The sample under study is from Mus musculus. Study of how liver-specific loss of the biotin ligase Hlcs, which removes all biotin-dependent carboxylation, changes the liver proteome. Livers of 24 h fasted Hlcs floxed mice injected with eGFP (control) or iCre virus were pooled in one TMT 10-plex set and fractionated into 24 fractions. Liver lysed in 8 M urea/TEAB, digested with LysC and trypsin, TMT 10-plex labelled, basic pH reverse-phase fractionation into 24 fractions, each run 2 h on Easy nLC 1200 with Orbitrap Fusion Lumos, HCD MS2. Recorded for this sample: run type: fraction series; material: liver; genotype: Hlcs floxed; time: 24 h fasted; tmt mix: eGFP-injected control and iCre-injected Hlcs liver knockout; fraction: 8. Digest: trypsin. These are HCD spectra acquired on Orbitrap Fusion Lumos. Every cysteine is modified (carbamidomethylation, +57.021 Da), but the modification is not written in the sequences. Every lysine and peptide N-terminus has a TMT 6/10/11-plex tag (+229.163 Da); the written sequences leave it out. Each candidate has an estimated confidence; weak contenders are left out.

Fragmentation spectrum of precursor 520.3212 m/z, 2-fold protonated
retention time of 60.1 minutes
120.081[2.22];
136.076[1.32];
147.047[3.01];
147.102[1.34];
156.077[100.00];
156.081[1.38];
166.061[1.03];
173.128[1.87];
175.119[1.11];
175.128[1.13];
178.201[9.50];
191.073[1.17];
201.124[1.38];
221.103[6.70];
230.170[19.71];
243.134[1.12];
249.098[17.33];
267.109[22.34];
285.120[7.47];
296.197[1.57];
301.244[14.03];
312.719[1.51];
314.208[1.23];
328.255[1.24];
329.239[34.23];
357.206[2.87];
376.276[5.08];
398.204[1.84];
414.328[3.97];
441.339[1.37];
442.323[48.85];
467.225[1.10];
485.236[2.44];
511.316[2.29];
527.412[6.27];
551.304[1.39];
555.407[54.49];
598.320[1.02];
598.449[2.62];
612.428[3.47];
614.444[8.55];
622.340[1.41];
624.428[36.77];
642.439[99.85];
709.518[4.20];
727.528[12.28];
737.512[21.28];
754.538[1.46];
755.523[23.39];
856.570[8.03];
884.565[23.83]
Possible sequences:
  VLLSLEH, probability 99%
Elemental formula: C45[13C]4H83N10[15N]O13; Calculated monoisotopic mass: 1038.6276 Da; Explained intensity: 88%; Cleavages seen: 6 of 6; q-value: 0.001; Organism: Mus musculus; Measured neutral mass: 1038.628 Da; Cleavage: one end was not made by the enzyme
Peak assignments:
ion	m/z
y1	156.077
int LS-CO	173.128
int LS	201.124
intact tag	230.170
int LE	243.134
y2-H2O	267.109
y2	285.120
int LLS-H2O	296.197
a1	301.244
int LLS	314.208
b1	329.239
y3	398.204
a2	414.328
b2	442.323
y4-H2O	467.225
y4	485.236
parent-H2O++	511.316
a3	527.412
b3	555.407
y5	598.320
a4	614.444
b4-H2O	624.428
b4	642.439
a5	727.528
b5-H2O	737.512
b5	755.523
a6	856.570
b6	884.565